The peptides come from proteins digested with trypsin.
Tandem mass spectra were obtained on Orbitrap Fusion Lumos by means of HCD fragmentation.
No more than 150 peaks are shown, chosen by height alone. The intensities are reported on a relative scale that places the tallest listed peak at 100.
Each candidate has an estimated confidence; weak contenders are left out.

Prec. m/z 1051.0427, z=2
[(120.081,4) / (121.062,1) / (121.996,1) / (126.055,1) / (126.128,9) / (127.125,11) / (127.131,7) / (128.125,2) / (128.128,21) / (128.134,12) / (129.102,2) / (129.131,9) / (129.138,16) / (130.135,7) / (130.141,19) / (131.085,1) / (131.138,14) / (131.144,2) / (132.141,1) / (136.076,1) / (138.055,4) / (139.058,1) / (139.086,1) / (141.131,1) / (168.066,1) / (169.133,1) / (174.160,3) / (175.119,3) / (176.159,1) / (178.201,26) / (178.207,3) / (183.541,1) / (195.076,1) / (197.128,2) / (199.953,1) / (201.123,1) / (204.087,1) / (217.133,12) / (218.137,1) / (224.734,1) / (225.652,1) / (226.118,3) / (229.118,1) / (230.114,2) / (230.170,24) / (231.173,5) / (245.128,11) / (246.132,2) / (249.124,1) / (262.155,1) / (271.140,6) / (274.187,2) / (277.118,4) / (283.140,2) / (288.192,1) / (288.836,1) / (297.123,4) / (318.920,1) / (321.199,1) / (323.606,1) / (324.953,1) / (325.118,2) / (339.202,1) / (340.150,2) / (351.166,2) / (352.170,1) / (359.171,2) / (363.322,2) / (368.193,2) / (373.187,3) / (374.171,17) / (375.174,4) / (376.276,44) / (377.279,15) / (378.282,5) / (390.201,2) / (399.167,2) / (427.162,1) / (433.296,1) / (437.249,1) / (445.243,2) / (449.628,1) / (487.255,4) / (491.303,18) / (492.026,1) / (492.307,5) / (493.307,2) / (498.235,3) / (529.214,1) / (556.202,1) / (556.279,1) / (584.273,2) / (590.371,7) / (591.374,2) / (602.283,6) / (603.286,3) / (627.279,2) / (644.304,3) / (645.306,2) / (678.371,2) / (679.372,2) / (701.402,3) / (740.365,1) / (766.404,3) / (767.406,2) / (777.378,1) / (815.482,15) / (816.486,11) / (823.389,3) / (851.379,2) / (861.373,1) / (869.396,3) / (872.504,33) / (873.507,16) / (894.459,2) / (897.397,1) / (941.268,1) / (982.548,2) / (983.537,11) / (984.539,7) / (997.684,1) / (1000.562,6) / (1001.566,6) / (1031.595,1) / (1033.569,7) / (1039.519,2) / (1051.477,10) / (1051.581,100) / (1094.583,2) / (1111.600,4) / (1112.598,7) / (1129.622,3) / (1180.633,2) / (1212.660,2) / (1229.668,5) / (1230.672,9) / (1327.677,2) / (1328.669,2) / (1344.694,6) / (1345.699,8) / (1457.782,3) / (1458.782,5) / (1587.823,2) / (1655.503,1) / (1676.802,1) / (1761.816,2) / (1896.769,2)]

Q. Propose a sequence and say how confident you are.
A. VGNPFELDTQQGPQVDK[TMT6plex] - confident, 99%

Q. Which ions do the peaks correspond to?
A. immonium F 120.081, tag reporter 126.128, tag reporter 127.125, tag reporter 127.131, tag reporter 128.125, tag reporter 128.128, tag reporter 128.134, tag reporter 129.131, tag reporter 129.138, tag reporter 130.135, tag reporter 130.141, tag reporter 131.138, tag reporter 131.144, tag reporter 13C 132.141, b2-H2O 139.086, LD-CO internal 201.123, PF-CO internal 217.133, PF-CO internal 13C 218.137, PQ internal 226.118, LD internal 229.118, TQ internal 230.114, intact tag 230.170, intact tag 13C 231.173, PF internal 245.128, PF internal 13C 246.132, FE-CO internal 249.124, b3 271.140, FE internal 277.118, QGP internal 283.140, b4-NH3 351.166, NPF internal 359.171, b4 368.193, PFE internal 374.171, PFE internal 13C 375.174, y1 376.276, y1 13C 377.279, y1 13C2 378.282, FEL internal 390.201, PFEL internal 487.255, y2 491.303, y2 13C 492.307, y2 13C2 493.307, b5-NH3 498.235, y3 590.371, y3 13C 591.374, PFELD internal 602.283, PFELD internal 13C 603.286, b6-NH3 627.279, b6 644.304, y4-NH3 701.402, b7-NH3 740.365, y5 815.482, y5 13C 816.486, y6 872.504, y6 13C 873.507, y7-H2O 982.548, y7-NH3 983.537, y7-NH3 13C 984.539, y7 1000.562, y7 13C 1001.566, y8-NH3 1111.600, y9 1229.668, y10-NH3 1327.677, y10-NH3 13C 1328.669, y10 1344.694, y10 13C 1345.699, y11 1457.782, y11 13C 1458.782